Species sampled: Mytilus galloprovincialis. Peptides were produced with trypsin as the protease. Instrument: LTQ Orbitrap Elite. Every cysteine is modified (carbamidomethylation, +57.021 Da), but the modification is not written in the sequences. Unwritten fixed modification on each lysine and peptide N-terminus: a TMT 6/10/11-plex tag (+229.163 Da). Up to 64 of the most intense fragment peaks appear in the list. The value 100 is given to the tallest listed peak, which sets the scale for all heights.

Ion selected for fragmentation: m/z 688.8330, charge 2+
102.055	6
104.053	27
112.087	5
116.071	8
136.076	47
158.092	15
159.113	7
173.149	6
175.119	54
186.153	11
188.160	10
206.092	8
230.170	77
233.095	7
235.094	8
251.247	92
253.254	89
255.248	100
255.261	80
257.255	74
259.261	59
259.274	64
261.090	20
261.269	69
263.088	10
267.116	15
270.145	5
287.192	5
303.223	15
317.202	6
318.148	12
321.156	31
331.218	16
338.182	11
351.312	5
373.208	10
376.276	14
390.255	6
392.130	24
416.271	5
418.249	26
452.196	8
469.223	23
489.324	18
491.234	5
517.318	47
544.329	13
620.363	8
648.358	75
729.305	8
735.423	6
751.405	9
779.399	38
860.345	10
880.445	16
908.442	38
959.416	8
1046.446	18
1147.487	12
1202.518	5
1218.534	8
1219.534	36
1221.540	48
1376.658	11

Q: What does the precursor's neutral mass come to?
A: Neutral mass: 1375.651 Da; formula: (m/z − 1.00728) × 2.

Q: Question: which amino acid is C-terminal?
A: Arginine, symbol R.

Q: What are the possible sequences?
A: TSVMMEMYR, 99%

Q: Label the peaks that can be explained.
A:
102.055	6 Imm-E
104.053	27 Imm-M
112.087	5 Imm-R-NH3
116.071	8 none
136.076	47 Imm-Y
158.092	15 y_1-NH3
159.113	7 none
173.149	6 none
175.119	54 y_1
186.153	11 none
188.160	10 none
206.092	8 none
230.170	77 cleaved tag
233.095	7 none
235.094	8 none
251.247	92 none
253.254	89 none
255.248	100 none
255.261	80 none
257.255	74 none
259.261	59 none
259.274	64 none
261.090	20 none
261.269	69 none
263.088	10 none
267.116	15 none
270.145	5 none
287.192	5 none
303.223	15 a_1
317.202	6 none
318.148	12 internal-SVM
321.156	31 y_2-NH3
331.218	16 b_1
338.182	11 y_2
351.312	5 none
373.208	10 none
376.276	14 none
390.255	6 a_2
392.130	24 internal-MME
416.271	5 none
418.249	26 b_2
452.196	8 y_3-NH3
469.223	23 y_3
489.324	18 a_3
491.234	5 none
517.318	47 b_3
544.329	13 none
620.363	8 a_4
648.358	75 b_4
729.305	8 y_5
735.423	6 none
751.405	9 a_5
779.399	38 b_5
860.345	10 y_6
880.445	16 a_6
908.442	38 b_6
959.416	8 y_7
1046.446	18 y_8
1147.487	12 none
1202.518	5 none
1218.534	8 none
1219.534	36 none
1221.540	48 none
1376.658	11 prec

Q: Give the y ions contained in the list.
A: y1, y2, y3, y5, y6, y7 and y8.

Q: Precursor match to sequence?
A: Calc. m/z 688.8323, error +1.0 ppm.